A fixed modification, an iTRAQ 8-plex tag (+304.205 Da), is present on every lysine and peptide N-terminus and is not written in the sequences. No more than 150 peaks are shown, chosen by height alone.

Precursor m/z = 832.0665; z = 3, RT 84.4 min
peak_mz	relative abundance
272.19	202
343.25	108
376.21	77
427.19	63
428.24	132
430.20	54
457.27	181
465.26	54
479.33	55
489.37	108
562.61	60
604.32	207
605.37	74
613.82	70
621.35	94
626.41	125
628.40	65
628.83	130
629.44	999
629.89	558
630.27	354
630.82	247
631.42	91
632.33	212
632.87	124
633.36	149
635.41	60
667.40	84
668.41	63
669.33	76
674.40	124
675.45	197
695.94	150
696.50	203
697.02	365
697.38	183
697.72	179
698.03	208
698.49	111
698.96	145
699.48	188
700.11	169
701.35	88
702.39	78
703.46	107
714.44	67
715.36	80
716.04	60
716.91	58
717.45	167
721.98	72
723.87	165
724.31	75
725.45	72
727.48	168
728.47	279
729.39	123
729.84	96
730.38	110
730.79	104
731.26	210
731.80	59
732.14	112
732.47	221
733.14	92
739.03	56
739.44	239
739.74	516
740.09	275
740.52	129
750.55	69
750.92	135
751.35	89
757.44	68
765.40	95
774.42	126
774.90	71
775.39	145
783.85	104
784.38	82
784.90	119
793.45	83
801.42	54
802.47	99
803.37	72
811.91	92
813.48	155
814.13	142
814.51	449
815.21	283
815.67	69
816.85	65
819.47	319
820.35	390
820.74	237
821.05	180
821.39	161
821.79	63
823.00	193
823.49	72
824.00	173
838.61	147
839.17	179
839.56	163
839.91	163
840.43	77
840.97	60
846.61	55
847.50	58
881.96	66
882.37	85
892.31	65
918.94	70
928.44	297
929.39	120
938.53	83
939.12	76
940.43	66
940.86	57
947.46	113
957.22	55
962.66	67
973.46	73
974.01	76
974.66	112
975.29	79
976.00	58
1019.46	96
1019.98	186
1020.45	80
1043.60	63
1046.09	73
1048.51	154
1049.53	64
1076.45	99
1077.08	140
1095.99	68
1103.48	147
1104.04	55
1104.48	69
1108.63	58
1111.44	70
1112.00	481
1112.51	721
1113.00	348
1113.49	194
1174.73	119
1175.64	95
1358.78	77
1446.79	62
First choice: SSFSNTPNSGYTQSQFNAPR
Estimated confidence: very likely, 90%
Modified residues: only the fixed ones
Molecular formula: C100[13C]7H160N31[15N]O37
Theoretical neutral mass: 2493.1827 Da
From protein: Caprin-1 (Caprin1, Q5M9G3)
Position in protein: 639-658
Species: Rattus norvegicus
Observed mass: 2493.178 Da
Stretches of unproven order: S1-S2, S4-T6, P7-Y11, P19-R20
Peak identities:
y2	272.19
y3	343.25
y4	457.27
b2	479.33
y5	604.32
y5 M+1	605.37
b3	626.41
b11^2+	723.87
y6	732.47
b12^2+	774.42
y14^2+	783.85
y7-18	801.42
y7	819.47
b13^2+	838.61
b14^2+	881.96
b6	928.44
b6 M+1	929.39
y8	947.46
b16^2+	1019.46
y9	1048.51
y9 M+1	1049.53
b17^2+	1076.45
b18^2+	1112.51
b11	1446.79

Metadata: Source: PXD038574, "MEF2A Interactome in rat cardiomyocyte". Origin (species): Rattus norvegicus. The sample: strain: Sprague Dawley; material: primary neonatal cardiomyocytes; treatment: anti-Flag immunoprecipitation; medium: DMEM/F12 with 10% fetal bovine serum; mixed conditions: 3 Flag-MEF2A transfected and 3 non-transfected control IPs. Digestion enzyme: trypsin. MS/MS on Orbitrap Fusion, fragmentation by CID. Fragments were measured at unit resolution, so match them within 0.5 m/z.